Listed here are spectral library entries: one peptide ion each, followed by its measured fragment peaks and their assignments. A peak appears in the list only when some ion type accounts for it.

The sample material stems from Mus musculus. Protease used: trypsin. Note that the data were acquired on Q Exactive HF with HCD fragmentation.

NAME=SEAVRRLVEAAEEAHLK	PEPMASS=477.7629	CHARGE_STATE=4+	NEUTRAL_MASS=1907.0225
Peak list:
102.055=68 <immonium E>
110.072=37 <immonium H>
129.102=33 <y1-H2O>
130.087=19 <y1-NH3>
147.113=34 <y1>
251.150=11 <internal HL>
260.197=14 <y2>
290.166=13 <y5-H2O^2+>
354.687=16 <y6-H2O^2+>
397.257=15 <y3>
468.294=21 <y4>
473.511=15 <precursor-NH3^4+>
520.797=75 <b9^2+>
556.315=100 <b10^2+>
579.326=11 <y5-H2O>
591.834=81 <b11^2+>
597.336=26 <y5>
656.355=48 <b12^2+>
708.368=12 <y6-H2O>
720.876=30 <b13^2+>
726.382=16 <y6>
756.400=17 <b14^2+>
$$$$
Posterior probability: 99%